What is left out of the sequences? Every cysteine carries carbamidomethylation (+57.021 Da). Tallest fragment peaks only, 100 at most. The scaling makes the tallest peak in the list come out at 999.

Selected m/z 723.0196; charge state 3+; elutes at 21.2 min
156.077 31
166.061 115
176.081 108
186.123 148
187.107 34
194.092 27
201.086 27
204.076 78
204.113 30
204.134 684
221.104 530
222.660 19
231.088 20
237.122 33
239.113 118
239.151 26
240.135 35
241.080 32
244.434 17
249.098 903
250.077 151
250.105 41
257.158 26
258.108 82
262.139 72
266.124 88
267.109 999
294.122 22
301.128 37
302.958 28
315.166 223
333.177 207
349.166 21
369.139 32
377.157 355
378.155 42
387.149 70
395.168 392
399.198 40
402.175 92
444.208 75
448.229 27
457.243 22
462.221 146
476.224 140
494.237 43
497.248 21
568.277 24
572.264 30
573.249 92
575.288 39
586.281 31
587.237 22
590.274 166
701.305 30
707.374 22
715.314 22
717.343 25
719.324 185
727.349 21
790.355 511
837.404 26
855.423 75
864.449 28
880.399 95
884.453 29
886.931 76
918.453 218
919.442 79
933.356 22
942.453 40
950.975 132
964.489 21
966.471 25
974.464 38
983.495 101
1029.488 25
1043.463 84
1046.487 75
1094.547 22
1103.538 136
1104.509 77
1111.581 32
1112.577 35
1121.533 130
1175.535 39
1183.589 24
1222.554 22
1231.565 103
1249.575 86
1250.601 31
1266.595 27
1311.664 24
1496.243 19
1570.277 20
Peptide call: EHQVVRNEEQKAEQEEGK
Posterior probability: 99%
Explained intensity: 72%; Protein: Pinin (PNN, Q9H307); Protein positions: 294-311; Protein's organism: Homo sapiens; Order not fixed by the main ion series: E1-H2, V5-E8, G17-K18
Assignments: y2-H2O at 186.123; y2-NH3 at 187.107; int AE at 201.086; y2 at 204.134; a2 at 239.113; b2-H2O at 249.098; int EQ at 258.108; int HQ at 266.124; b2 at 267.109; y3-H2O at 315.166; y3 at 333.177; int EEQ-H2O at 369.139; b3-H2O at 377.157; int EEQ at 387.149; b3 at 395.168; y4-H2O at 444.208; int EQKA at 457.243; y4 at 462.221; b4-H2O at 476.224; b4 at 494.237; y5-H2O at 572.264; y5-NH3 at 573.249; b5-H2O at 575.288; y5 at 590.274; y6-H2O at 701.305; precursor-NH3+++ at 717.343; y6 at 719.324; y7 at 790.355; y14++ at 837.404; y15++ at 886.931; y8 at 918.453; y16-NH3++ at 942.453; y16++ at 950.975; b8-H2O at 974.464; y9-NH3 at 1029.488; b9-H2O at 1103.538; b9-NH3 at 1104.509; b9 at 1121.533; y10 at 1175.535; b10-H2O at 1231.565; b10 at 1249.575

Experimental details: Organism(s): Homo sapiens. Experimental condition: material: cell line; strain: OVCAR5. For digestion, trypsin was used. Precursor fragmentation: HCD.